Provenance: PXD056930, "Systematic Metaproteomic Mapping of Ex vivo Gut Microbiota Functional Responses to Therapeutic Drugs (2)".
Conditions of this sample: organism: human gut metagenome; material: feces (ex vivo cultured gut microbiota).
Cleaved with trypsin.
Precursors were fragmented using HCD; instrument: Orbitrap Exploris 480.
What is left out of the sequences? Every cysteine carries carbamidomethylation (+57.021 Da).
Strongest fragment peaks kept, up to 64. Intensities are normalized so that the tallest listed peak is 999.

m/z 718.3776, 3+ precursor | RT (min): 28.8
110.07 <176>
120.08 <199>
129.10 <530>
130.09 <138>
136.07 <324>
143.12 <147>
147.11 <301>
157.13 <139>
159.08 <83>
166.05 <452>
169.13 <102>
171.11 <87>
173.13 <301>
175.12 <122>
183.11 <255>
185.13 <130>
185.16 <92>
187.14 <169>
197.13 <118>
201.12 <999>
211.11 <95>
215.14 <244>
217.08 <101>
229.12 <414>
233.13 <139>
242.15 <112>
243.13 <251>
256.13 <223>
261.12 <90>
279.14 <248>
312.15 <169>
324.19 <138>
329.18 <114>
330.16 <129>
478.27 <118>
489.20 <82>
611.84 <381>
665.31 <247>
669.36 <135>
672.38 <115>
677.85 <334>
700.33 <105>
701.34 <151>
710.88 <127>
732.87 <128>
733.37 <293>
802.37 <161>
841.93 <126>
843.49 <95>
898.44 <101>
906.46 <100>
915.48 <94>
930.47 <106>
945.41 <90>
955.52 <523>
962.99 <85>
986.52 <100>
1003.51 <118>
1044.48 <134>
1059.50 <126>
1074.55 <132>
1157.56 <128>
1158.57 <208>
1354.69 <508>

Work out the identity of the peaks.
m/z 201.12: a2+
m/z 129.10: y1-H2O+
m/z 1354.69: y11+
m/z 229.12: b2+
m/z 677.85: y11++
m/z 136.07: Imm-Y
m/z 147.11: y1+
m/z 733.37: y12-NH3++
m/z 243.13: LE internal
m/z 665.31: y5+
m/z 215.14: LE-CO internal
m/z 1158.57: y9+
m/z 110.07: Imm-H
m/z 312.15: LES-H2O internal
m/z 802.37: y6+
m/z 324.19: b3-H2O+
m/z 130.09: y1-NH3+
m/z 330.16: LES internal
m/z 732.87: y12-H2O++
m/z 1059.50: y8+
m/z 841.93: y14++
m/z 197.13: PV internal
m/z 329.18: SIQ internal
m/z 242.15: IQ internal
m/z 930.47: y7+
m/z 169.13: PV-CO internal
m/z 217.08: ES internal
m/z 906.46: y15++
m/z 211.11: b2-H2O+
m/z 962.99: y16++

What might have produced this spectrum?
EVLESIQPVVEKHPEYEK
Match probability: 0.99

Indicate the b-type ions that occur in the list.
b2.

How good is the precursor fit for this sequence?
Calculated m/z 718.3757 implies an error of +2.7 ppm.

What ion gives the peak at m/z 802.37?
The signal at m/z 802.37 is annotated y6+: the last 6 residues (HPEYEK), charge 1+.